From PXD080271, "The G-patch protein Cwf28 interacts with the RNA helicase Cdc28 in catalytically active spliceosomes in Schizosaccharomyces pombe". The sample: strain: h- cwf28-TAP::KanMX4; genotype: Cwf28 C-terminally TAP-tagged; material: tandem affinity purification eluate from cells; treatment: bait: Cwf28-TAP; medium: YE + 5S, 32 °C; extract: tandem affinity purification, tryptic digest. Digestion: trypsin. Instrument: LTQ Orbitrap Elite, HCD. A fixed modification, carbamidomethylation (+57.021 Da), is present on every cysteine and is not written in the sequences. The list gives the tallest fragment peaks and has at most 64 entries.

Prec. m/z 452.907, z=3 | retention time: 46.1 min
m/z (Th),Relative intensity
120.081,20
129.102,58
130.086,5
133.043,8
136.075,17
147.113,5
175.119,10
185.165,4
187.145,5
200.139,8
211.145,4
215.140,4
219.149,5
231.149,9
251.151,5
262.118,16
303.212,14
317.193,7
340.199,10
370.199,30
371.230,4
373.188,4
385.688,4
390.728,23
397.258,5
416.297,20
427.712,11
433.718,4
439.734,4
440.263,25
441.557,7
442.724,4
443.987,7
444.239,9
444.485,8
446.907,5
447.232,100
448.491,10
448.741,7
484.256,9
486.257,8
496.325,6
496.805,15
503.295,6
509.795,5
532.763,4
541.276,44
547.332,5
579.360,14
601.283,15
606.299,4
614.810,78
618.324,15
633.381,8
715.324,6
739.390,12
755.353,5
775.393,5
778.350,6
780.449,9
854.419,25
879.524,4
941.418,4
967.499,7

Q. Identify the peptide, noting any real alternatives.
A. KFNIDCYLKR, 99%

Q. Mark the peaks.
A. 120.081 [immonium F]; 133.043 [immonium C(cam)]; 136.075 [immonium Y]; 175.119 [y1]; 200.139 [y3-NH3++]; 262.118 [internal FN]; 303.212 [y2]; 370.199 [y5++]; 373.188 [b3-NH3]; 416.297 [y3]; 427.712 [y6++]; 446.907 [prec-H2O+++]; 447.232 [prec-NH3+++]; 484.256 [y7++]; 503.295 [b4]; 532.763 [y8-NH3++]; 541.276 [y8++]; 579.360 [y4]; 606.299 [y9-NH3++]; 614.810 [y9++]; 618.324 [b5]; 739.390 [y5]; 778.350 [b6]; 854.419 [y6]; 941.418 [b7]; 967.499 [y7]

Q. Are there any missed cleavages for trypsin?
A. Count: 2. Location: after K1 and K9.

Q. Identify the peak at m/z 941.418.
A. m/z 941.418 represents b7, namely the first 7 residues (KFNIDCY), charge 1+.

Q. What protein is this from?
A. Elongator complex protein 1 (elp1, O59704), residues 878 to 887.

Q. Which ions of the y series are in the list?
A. y1, y2, y3, y4, y5, y6, y7, y8 and y9.